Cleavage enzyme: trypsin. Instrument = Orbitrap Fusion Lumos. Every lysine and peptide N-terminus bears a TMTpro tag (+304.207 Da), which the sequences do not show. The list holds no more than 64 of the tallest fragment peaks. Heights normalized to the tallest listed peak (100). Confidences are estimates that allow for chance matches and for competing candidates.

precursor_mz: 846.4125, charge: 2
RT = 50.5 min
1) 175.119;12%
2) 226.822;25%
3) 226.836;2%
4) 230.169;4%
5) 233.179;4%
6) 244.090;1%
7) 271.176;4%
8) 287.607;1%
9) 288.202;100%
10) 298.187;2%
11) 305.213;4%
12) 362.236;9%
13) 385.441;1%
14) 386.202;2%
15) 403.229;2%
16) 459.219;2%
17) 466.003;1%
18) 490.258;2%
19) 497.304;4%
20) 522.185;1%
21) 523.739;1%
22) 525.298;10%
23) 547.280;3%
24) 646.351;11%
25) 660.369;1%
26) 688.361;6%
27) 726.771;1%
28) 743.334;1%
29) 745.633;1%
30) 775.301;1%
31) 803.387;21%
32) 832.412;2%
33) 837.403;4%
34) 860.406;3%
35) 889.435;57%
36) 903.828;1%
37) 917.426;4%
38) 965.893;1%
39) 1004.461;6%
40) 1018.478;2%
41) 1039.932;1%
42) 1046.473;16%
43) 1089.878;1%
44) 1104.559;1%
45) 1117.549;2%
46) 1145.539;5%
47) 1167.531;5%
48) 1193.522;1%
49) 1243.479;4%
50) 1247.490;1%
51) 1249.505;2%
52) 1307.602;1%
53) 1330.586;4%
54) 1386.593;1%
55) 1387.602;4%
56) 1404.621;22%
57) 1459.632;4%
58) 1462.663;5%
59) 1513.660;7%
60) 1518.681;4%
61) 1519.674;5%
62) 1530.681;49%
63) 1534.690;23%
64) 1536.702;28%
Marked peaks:
175.119	y1 +R
288.202	y2 +I
403.229	y3 +D
490.258	y4 +S
547.280	y5 +G
646.351	y6 +V
832.412	y8 +GE
889.435	y9 +G
1004.461	y10 +N[Deamidated]
1167.531	y11 +Y
1330.586	y12 +Y
362.236	b1 +G
525.298	b2 +Y
688.361	b3 +Y
803.387	b4 +N[Deamidated]
860.406	b5 +G
917.426	b6 +G
1046.473	b7 +E
1145.539	b8 +V
1404.621	b11 +GSD
271.176	y2-NH3
386.202	y3-NH3
1387.602	b11-NH3
497.304	a2
660.369	a3
1018.478	a7
1117.549	a8
837.403	precursor-H2O++
244.090	int GGE
305.213	tag ion
Putative peptide: GYYN[Deamidated]GGEVGSDIR (99%)
Modifications: deamidation on N4
Formula: C67[13C]7H111N17[15N]2O26
Theoretical neutral mass: 1690.8123 Da
Mass error: -1.1 ppm
Intensity explained: 63%